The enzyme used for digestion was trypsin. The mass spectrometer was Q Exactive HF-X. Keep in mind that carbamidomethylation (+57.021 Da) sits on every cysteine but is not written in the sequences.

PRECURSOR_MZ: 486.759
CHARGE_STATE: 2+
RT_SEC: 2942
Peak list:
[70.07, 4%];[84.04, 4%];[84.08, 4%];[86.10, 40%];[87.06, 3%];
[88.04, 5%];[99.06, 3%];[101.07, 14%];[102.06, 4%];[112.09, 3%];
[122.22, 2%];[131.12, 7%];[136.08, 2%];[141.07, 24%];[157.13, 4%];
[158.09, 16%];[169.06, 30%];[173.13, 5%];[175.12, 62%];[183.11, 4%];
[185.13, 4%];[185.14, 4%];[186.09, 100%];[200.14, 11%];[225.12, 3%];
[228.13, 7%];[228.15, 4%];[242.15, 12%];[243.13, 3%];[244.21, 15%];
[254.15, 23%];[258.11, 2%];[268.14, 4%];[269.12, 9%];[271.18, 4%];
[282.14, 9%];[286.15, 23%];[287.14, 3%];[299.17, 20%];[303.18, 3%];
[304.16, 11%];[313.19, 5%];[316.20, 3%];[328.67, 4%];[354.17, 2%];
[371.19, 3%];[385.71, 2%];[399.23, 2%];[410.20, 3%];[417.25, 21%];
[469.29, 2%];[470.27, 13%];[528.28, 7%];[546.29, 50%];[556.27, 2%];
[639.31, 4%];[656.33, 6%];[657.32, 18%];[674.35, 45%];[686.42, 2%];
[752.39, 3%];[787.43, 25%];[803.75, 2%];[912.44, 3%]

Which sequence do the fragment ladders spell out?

At charge 2+, a precursor m/z of 486.759 gives a neutral mass of 971.503 Da.

Take water plus a proton (19.018) as the start and read the y series from the C-terminus:
y1 175.12: +156.10 = R
y2 304.16: +129.04 = E
y3 417.25: +113.09 = L/I
y4 546.29: +129.04 = E
y5 674.35: +128.06 = Q
y6 787.43: +113.08 = L/I
What remains between the final y ion and the whole peptide (MH+)? 185.08 = a mass that would fit A + N, or G + Q

b ions read from the N-terminal end; the starting point is a proton (1.007):
b2 186.09: +185.08 = a mass that would fit A + N, or G + Q
b3 299.17: +113.08 = L/I
b5 556.27: +257.10 = a mass that would fit A + W, or C(+57.02) + P, or E + Q
MH+ - H2O - last b ion: 398.23 = a stretch of undetermined residues

The steps fix [185.08]LQELER, where a mass stands for residues that they leave open. Mass does not tell L from I, so L stands for either.

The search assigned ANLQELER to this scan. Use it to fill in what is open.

The gap of 185.08 is AN, calculated 185.080.
The whole peptide comes to 971.504 Da, against 971.503 measured.

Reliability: 0.99
Peak identities: y1+ = 175.12; y2+ = 304.16; y3+ = 417.25; y4+ = 546.29; y5+ = 674.35; y6+ = 787.43; b2+ = 186.09; b3+ = 299.17; b5+ = 556.27; y2-H2O+ = 286.15; y2-NH3+ = 287.14; y3-H2O+ = 399.23; y4-H2O+ = 528.28; y5-H2O+ = 656.33; y5-NH3+ = 657.32; y5-H2O++ = 328.67; y6-NH3++ = 385.71; b2-NH3+ = 169.06; b3-NH3+ = 282.14; b4-NH3+ = 410.20; a2+ = 158.09; a3+ = 271.18; internal-NL-CO = 200.14; internal-EL-H2O = 225.12; internal-NL = 228.13; internal-LQ = 242.15; internal-EL = 243.13; internal-QE = 258.11; internal-LQE = 371.19; imm. E-H2O = 84.04; imm. L/I = 86.10; imm. N = 87.06; imm. Q = 101.07; imm. E = 102.06; imm. R-NH3 = 112.09